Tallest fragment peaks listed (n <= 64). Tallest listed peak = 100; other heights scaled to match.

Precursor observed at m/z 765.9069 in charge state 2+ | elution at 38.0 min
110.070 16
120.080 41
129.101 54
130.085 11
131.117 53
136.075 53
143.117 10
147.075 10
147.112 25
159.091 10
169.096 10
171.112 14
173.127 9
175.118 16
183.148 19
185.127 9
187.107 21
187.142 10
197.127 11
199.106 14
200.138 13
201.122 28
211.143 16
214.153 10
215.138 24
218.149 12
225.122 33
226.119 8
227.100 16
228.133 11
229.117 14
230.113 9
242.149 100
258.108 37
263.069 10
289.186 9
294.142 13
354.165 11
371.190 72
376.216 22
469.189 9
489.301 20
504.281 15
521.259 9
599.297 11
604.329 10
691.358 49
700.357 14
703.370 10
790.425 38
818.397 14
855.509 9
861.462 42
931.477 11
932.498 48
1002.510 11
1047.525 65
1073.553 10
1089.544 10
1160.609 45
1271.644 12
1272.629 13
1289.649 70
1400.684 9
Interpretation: IQELDAAVSDLSAAK (prob. 99%)
PTMs: none | Formula: C65H111N17O25 | Calculated monoisotopic mass: 1529.7937 Da | Mass error: +3.6 ppm | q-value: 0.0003 | Precursor neutral mass: 1529.799 Da | Order taken from the database: I1-Q2
Peak labels: y1-H2O 129.101, y1-NH3 130.085, internal-AV-CO 143.117, y1 147.112, internal-VS-H2O 169.096, internal-AV 171.112, internal-VS 187.107, y2-H2O 200.138, y2-NH3 201.122, a2 214.153, y2 218.149, b2-NH3 225.122, internal-LD 229.117, internal-SAA 230.113, b2 242.149, internal-QE 258.108, y3 289.186, b3-NH3 354.165, b3 371.190, y4 376.216, y5 489.301, b5 599.297, y6 604.329, y7 691.358, y14-H2O²⁺ 700.357, y8 790.425, y9 861.462, y10 932.498, y11 1047.525, y12 1160.609, y13-H2O 1271.644, y13-NH3 1272.629, y13 1289.649, y14-NH3 1400.684

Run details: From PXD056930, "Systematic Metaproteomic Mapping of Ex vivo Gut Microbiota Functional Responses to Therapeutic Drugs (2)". Recorded for this sample: organism: human gut metagenome; material: feces (ex vivo cultured gut microbiota). The proteins were cleaved with trypsin. For these measurements the instrument was Orbitrap Exploris 480 and fragmentation was done by HCD.